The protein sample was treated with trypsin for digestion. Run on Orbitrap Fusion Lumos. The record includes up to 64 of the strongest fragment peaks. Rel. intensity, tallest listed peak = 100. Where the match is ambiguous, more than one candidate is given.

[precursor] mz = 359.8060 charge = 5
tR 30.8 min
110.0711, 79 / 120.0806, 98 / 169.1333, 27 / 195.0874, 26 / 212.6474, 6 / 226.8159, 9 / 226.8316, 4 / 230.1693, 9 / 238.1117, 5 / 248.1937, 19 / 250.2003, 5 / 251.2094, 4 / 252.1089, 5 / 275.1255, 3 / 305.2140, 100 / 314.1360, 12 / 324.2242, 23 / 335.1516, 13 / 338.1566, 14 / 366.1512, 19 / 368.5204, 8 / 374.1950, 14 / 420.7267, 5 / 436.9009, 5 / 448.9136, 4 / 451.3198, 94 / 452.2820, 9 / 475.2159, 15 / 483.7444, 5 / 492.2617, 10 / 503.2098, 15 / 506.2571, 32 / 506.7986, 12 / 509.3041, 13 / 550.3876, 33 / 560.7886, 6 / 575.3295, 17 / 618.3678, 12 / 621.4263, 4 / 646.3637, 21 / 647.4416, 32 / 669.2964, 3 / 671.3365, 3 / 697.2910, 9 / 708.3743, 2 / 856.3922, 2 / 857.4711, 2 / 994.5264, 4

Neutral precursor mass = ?
The m/z less the proton mass (1.00728), all multiplied by 5, is 1793.994 Da.

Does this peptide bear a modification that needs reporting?
Yes. Reportable: a TMTpro tag on the N-terminus and a TMTpro tag on K11.

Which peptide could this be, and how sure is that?
[+304.2071]-FGHHGGNHPVK[+304.2071]
Assignment confidence: 99%

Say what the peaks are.
ion	m/z
imm H	110.0711
imm F	120.0806
internal GH	195.0874
internal NH	252.1089
internal HH	275.1255
whole tag	305.2140
y3++	324.2242
internal HGGN	366.1512
b5++	420.7267
y1	451.3198
b1	452.2820
b7++	506.2571
y7++	506.7986
b2	509.3041
y2	550.3876
y8++	575.3295
a3	618.3678
b3	646.3637
y3	647.4416